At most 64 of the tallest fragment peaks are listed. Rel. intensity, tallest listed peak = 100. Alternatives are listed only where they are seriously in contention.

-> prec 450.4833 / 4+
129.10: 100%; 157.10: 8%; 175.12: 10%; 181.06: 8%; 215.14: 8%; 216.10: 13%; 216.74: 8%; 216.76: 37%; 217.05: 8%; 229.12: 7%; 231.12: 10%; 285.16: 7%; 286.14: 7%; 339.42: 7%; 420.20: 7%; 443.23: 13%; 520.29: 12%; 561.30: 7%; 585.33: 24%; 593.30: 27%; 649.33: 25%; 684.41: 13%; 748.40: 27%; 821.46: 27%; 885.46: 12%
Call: SQGVEIGDKHVEVM[Oxidation]VR (confidence 90%)
Modified residues: oxidation on M14; Elemental formula: C75H127N23O26S; Precursor error: -0.1 ppm; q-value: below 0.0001; Species: Streptococcus mutans; Residues whose order the peaks leave open: S1-Q2, G3-I6, G7-K9, V13-V15
Fragment assignments:
129.10: 100% [n/a]; 157.10: 8% [n/a]; 175.12: 10% [y1]; 181.06: 8% [n/a]; 215.14: 8% [n/a]; 216.10: 13% [b2]; 216.74: 8% [n/a]; 216.76: 37% [n/a]; 217.05: 8% [n/a]; 229.12: 7% [n/a]; 231.12: 10% [n/a]; 285.16: 7% [n/a]; 286.14: 7% [GVE internal]; 339.42: 7% [n/a]; 420.20: 7% [n/a]; 443.23: 13% [y7 2+]; 520.29: 12% [y4]; 561.30: 7% [y10-CH4SO 2+]; 585.33: 24% [y5-CH4SO]; 593.30: 27% [y10 2+]; 649.33: 25% [y5]; 684.41: 13% [y6-CH4SO]; 748.40: 27% [y6]; 821.46: 27% [y7-CH4SO]; 885.46: 12% [y7]

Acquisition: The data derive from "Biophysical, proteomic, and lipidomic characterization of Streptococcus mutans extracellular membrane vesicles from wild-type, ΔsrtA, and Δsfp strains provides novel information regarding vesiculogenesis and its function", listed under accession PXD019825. organism=Streptococcus mutans serotype C. Sample conditions: material: cytoplasmic membrane; medium: Terleckyj defined medium; genotype: srtA deletion. Digestion of the proteins employed trypsin. Which instrument? Q Exactive HF.